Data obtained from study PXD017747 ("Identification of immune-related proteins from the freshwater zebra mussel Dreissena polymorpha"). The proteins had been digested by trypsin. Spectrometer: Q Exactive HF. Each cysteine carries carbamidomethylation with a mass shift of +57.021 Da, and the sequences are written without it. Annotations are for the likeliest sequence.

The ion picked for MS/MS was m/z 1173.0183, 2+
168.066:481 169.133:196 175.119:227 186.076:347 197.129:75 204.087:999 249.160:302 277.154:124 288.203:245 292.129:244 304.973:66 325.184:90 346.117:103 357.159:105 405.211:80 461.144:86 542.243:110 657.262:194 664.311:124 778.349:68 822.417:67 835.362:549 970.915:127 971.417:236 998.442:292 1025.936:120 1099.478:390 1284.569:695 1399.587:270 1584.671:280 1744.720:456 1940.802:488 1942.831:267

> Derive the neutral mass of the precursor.
The expression (m/z − 1.00728) × 2 evaluates to 2344.022 Da.

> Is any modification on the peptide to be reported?
No modifications to list.

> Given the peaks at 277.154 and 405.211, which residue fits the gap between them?
Peak-to-peak difference 128.057; matches glutamine (Q), residue mass 128.059.

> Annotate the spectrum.
169.133 PV-CO internal; 175.119 y1; 197.129 PV internal; 249.160 a2; 277.154 b2; 288.203 y2; 292.129 YQ internal; 325.184 QPV internal; 346.117 CGQ internal; 357.159 PVC internal; 405.211 b3; 461.144 CGQD internal; 657.262 PVCGQD internal; 664.311 y5; 778.349 y6; 835.362 y7; 970.915 y17^2+; 971.417 y17^2+ 13C; 998.442 y8; 1025.936 y18-H2O^2+; 1099.478 y9; 1284.569 y11; 1399.587 y12; 1584.671 y14; 1744.720 y15; 1940.802 y17

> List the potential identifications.
IYQPVCGQDGQTYGNSCELR
Estimated probability: 0.99

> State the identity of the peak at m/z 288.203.
You are looking at y2 at m/z 288.203, which corresponds to the last 2 residues (LR), charge 1+.

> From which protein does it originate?
Kazal-like domain-containing protein (DPMN_176820, A0A9D4E944), residues 80 to 99.

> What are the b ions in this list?
b2 and b3.